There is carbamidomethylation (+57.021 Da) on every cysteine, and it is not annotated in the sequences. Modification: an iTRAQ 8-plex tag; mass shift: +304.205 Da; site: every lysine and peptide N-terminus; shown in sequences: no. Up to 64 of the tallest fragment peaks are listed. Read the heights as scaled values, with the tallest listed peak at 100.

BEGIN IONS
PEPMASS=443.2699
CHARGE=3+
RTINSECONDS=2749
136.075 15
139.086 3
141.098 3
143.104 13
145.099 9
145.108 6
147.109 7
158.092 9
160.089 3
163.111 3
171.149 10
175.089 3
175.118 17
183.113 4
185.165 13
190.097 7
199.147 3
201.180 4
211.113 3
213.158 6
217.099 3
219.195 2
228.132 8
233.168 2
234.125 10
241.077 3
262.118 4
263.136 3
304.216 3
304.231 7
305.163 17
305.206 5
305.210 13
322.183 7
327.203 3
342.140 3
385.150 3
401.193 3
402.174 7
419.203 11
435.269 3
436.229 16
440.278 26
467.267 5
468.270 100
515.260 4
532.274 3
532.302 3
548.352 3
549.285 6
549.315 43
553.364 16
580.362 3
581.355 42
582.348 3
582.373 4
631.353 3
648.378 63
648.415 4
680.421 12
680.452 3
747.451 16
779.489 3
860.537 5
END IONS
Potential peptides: {"YLVVLNFR": "99%"}
Modifications: only the fixed ones
Calculated monoisotopic mass: 1326.7967 Da
Error: -6.6 ppm
Intensity explained: 73%
Cleavages seen: 7 of 7
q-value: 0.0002
Species: Mus musculus
Observed mass: 1326.788 Da
Order not shown by the fragments: none
Assigned peaks:
175.118 → y1
322.183 → y2
436.229 → y3
549.315 → y4
648.378 → y5
747.451 → y6
860.537 → y7
468.270 → b1
581.355 → b2
680.421 → b3
779.489 → b4
158.092 → y1-NH3
305.163 → y2-NH3
419.203 → y3-NH3
532.274 → y4-NH3
631.353 → y5-NH3
440.278 → a1
553.364 → a2
185.165 → internal-LV-CO
213.158 → internal-LV
228.132 → internal-LN
262.118 → internal-NF
327.203 → internal-VLN
136.075 → imm. Y
305.210 → intact tag

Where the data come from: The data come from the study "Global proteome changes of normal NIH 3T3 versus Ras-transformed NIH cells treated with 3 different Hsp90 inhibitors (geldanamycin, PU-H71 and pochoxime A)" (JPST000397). Sample species: Mus musculus. Sample conditions: material: cultured fibroblast cells; time: 24 h treatment; medium: DMEM with 10% fetal bovine serum; mixed in run: normal NIH-3T3 and Ras-transformed NIH-3T3 cells treated with vehicle (DMSO), geldanamycin, PU-H71 or pochoxime A. Proteins were digested with trypsin. The peptides were measured on TripleTOF 5600.